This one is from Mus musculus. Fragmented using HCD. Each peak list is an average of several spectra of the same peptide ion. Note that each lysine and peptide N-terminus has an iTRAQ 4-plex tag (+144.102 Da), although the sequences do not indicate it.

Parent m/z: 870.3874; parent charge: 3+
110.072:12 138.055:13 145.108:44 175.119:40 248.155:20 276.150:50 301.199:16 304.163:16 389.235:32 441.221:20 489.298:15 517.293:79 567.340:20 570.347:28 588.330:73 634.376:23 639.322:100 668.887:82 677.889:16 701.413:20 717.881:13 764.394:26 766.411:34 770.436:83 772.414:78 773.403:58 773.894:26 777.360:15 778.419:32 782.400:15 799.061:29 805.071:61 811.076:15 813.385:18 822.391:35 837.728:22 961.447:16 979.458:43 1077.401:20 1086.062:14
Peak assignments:
110.072 → imm(H)
145.108 → intact tag
175.119 → y1+
248.155 → a1+
276.150 → b1+
304.163 → y2+
389.235 → b2+
441.221 → y3+
489.298 → a3+
517.293 → b3+
570.347 → b8-H3PO4++
588.330 → b4+
634.376 → b9-H3PO4++
639.322 → y5+
701.413 → b5+
717.881 → b10-H3PO4++
770.436 → b6-H3PO4+
813.385 → y7+
822.391 → y13-H3PO4++
837.728 → parent-H3PO4+++
979.458 → y9-H3PO4+
Proposed peptides: {"MLQAIS[Phospho]PKQS[Phospho]PS[Phospho]SSPTHER": 0.50, "MLQAIS[Phospho]PKQS[Phospho]PSSS[Phospho]PTHER": 0.40}
The fragments leave the site open.